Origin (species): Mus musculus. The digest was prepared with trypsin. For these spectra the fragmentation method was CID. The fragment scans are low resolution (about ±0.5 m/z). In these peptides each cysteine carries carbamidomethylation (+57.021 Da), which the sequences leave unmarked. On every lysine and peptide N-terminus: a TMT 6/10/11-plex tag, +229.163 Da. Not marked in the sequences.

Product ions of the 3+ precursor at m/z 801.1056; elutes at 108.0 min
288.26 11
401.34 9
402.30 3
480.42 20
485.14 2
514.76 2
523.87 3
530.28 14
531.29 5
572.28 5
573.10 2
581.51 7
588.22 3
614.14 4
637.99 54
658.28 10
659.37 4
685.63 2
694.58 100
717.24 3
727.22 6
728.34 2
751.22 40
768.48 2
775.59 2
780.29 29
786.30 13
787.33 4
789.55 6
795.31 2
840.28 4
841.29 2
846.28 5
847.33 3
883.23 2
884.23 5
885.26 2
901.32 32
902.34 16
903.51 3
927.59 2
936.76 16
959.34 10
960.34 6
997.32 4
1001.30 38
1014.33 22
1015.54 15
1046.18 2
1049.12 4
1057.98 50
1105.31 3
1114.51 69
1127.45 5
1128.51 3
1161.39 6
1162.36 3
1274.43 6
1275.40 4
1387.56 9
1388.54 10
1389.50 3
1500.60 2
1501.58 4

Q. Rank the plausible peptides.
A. ASSIEEISDLILDQQELLR [very strong]

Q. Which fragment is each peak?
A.
288.26	y2
401.34	y3
530.28	y4
658.28	y5
786.30	y6
901.32	y7
1014.33	y8
1127.45	y9
588.22	b4
717.24	b5
846.28	b6
959.34	b7
480.42	b7(2+)
1161.39	b9
1274.43	b10
637.99	b10(2+)
1387.56	b11
694.58	b11(2+)
1500.60	b12
751.22	b12(2+)
936.76	b15(2+)
1001.30	b16(2+)
1057.98	b17(2+)
1114.51	b18(2+)
884.23	y7-NH3
997.32	y8-NH3
572.28	b9-H2O(2+)
402.30	y3 M+1
531.29	y4 M+1
659.37	y5 M+1
787.33	y6 M+1
847.33	b6 M+1
885.26	y7-NH3 M+1
902.34	y7 M+1
960.34	b7 M+1
1128.51	y9 M+1
1162.36	b9 M+1
1275.40	b10 M+1